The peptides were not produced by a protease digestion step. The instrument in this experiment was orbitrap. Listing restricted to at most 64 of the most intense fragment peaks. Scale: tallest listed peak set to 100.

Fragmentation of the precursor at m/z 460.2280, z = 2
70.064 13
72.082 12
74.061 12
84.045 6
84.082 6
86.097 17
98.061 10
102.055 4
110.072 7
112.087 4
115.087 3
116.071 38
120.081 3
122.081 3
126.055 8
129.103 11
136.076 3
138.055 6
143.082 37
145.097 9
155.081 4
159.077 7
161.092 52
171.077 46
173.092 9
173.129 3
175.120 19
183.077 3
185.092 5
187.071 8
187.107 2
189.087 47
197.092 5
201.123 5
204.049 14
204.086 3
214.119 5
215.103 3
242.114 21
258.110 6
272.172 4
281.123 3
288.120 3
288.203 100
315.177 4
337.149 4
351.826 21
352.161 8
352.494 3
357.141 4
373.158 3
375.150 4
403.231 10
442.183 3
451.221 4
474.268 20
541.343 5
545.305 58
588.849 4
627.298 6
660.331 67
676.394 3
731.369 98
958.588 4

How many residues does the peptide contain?
The peptide is 9 residues long.

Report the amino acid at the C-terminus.
R (arginine).

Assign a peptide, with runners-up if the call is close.
STADAADLR
Probability: 0.99

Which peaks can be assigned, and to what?
175.120 -> y1, 288.203 -> y2, 403.231 -> y3, 474.268 -> y4, 545.305 -> y5, 660.331 -> y6, 731.369 -> y7, 189.087 -> b2, 375.150 -> b4, 171.077 -> b2-18, 242.114 -> b3-18, 357.141 -> b4-18, 161.092 -> a2, 451.221 -> parent-18(2+), 115.087 -> int(AA-28), 143.082 -> int(AA), 145.097 -> int(TA-28), 155.081 -> int(TA-18), 159.077 -> int(AD-28), 173.092 -> int(TA), 187.071 -> int(AD), 258.110 -> int(ADA), 288.120 -> int(TAD), 74.061 -> imm. T, 86.097 -> imm. L/I, 112.087 -> imm. R-17

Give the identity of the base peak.
The ion y2 gives the peak at m/z 288.203; it corresponds to the last 2 residues (LR), charge 1+.

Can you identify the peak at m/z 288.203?
m/z 288.203 corresponds to y2, i.e. the last 2 residues (LR), charge 1+.